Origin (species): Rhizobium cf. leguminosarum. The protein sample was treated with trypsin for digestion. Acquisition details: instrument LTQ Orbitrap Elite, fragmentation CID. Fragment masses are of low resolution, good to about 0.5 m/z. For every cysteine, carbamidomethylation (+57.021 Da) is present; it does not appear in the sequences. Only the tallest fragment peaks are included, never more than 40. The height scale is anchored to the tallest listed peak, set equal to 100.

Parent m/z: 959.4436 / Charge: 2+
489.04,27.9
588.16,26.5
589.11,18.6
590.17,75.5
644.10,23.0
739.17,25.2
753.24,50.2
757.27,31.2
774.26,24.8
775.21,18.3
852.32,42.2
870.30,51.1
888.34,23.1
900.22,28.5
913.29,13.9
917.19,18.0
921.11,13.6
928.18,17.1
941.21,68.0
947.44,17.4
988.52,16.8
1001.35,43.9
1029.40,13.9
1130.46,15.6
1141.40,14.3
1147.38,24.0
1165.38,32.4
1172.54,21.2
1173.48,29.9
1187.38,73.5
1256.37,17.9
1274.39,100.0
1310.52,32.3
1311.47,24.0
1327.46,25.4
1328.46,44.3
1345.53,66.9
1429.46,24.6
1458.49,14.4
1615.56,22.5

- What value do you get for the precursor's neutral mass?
  Mass (neutral) 1916.873 Da, computed as (m/z − 1.00728) × 2.

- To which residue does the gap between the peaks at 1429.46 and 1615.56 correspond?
  Spacing 186.10 -> tryptophan (W), residue mass 186.08.

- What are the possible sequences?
  1. AAMDALASGETFYTWQR	99%

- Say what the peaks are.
  y3 at 489.04 | y4 at 590.17 | b7 at 644.10 | y5 at 753.24 | y15^2+ at 888.34 | y6 at 900.22 | b10 at 917.19 | y7 at 1001.35 | y8 at 1130.46 | b12-H2O at 1147.38 | b12 at 1165.38 | y9 at 1187.38 | y10-H2O at 1256.37 | y10 at 1274.39 | b13-H2O at 1310.52 | b13-H2O 13C at 1311.47 | y11-H2O at 1327.46 | b13 at 1328.46 | y11 at 1345.53 | b14 at 1429.46 | y12 at 1458.49 | b15 at 1615.56